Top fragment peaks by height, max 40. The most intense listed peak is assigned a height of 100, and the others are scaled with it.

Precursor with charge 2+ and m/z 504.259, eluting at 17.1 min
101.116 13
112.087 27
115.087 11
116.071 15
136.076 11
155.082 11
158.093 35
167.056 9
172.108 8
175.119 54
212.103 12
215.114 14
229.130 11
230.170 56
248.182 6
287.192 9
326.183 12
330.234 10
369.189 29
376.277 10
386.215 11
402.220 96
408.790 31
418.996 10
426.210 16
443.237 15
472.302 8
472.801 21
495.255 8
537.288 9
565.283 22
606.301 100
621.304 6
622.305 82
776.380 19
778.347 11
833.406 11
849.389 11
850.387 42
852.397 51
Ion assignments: 175.119 y1; 386.215 y4; 443.237 y5; 606.301 y6; 287.192 b1; 402.220 b2; 565.283 b3; 622.305 b4; 776.380 b6; 833.406 b7; 158.093 y1-NH3; 215.114 y2-NH3; 369.189 y4-NH3; 426.210 y5-NH3; 537.288 a3; 495.255 precursor-H2O²⁺; 155.082 internal GP; 212.103 internal GPG; 112.087 R-NH3 immonium; 136.076 Y immonium; 230.170 tag ion
Candidate sequences:
#1 (+229.16)-GDYGPGGR (confident)
Modifications: a TMT 6/10/11-plex tag on the N-terminus; Monoisotopic mass: 1006.5035 Da; Share of listed intensity explained: 69%; Cleavages seen: 6 of 7; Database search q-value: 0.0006; Observed mass: 1006.503 Da

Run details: The specimen is from Oreochromis niloticus niloticus. The sample: fraction: 5. The proteins underwent trypsin digestion. Acquisition details: instrument Q Exactive, fragmentation HCD.